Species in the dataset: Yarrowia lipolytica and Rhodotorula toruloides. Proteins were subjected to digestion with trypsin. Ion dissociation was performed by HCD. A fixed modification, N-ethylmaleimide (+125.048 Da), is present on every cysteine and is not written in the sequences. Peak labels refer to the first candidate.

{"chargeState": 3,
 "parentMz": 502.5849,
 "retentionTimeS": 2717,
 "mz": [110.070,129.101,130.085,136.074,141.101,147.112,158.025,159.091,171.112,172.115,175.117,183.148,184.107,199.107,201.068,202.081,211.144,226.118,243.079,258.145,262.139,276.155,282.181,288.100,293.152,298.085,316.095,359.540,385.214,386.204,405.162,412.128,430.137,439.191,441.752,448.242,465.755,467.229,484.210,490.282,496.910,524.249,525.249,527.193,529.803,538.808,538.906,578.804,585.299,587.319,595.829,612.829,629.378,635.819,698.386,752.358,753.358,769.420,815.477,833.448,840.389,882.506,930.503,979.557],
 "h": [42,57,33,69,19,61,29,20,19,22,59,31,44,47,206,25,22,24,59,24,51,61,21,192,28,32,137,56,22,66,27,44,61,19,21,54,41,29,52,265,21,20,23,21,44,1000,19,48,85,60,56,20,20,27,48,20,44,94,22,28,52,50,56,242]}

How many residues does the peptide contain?
It contains 13 residues.

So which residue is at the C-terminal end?
Residue: lysine (K).

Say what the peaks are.
147.112 y1 +K | 262.139 y2 +D | 448.242 y4 +SV | 585.299 y5 +H | 293.152 y5++ | 698.386 y6 +I | 769.420 y7 +A | 385.214 y7++ | 882.506 y8 +L | 441.752 y8++ | 979.557 y9 +P | 490.282 y9++ | 538.808 y10++ +P | 359.540 y10+++ | 595.829 y11++ +N | 316.095 b2 +CS | 430.137 b3 +N | 527.193 b4 +P | 129.101 y1-H2O | 130.085 y1-NH3 | 529.803 y10-H2O++ | 587.319 y11-NH3++ | 298.085 b2-H2O | 412.128 b3-H2O | 201.068 a1 | 288.100 a2 | 496.910 precursor-NH3+++ | 183.148 int. PL-CO | 202.081 int. SN | 211.144 int. PL | 282.181 int. PLA | 439.191 int. HSVD | 629.378 int. PPLAIH | 110.070 Imm-H

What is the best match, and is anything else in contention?
CSNPPLAIHSVDK, firm